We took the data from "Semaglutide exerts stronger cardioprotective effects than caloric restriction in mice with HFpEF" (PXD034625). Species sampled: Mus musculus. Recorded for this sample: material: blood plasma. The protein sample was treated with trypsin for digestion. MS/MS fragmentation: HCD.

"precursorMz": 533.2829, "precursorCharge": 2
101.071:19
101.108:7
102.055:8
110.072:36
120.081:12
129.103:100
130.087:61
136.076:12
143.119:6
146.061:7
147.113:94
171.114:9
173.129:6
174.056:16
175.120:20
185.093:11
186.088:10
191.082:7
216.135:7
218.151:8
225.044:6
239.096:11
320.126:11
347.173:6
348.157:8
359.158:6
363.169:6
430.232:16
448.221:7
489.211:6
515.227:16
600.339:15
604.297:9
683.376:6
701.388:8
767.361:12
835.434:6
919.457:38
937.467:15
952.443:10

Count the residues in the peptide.
A total of 9 residues.

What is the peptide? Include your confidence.
KSDVGITW(diox)K
Chance of being right: 0.90
Other possibilities: none

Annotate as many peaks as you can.
| m/z | ion |
|---|---|
| 147.113 | y1 |
| 937.467 | y8 |
| 216.135 | b2 |
| 430.232 | b4 |
| 600.339 | b6 |
| 701.388 | b7 |
| 919.457 | b8 |
| 129.103 | y1-H2O |
| 130.087 | y1-NH3 |
| 347.173 | y2-H2O |
| 348.157 | y2-NH3 |
| 448.221 | y3-H2O |
| 683.376 | b7-H2O |
| 101.108 | a1 |
| 143.119 | internal-GI-CO |
| 171.114 | internal-GI |
| 320.126 | internal-TW(diox) |
| 359.158 | internal-SDVG |

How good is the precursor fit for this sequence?
Expected m/z 533.2824; deviation +1.0 ppm.

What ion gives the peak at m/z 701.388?
That peak, m/z 701.388, is b7: the first 7 residues (KSDVGIT), charge 1+.

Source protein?
Inhibitor of carbonic anhydrase (Inhca, Q9DBD0), residues 454 to 462.

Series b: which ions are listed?
b2, b4, b6, b7 and b8.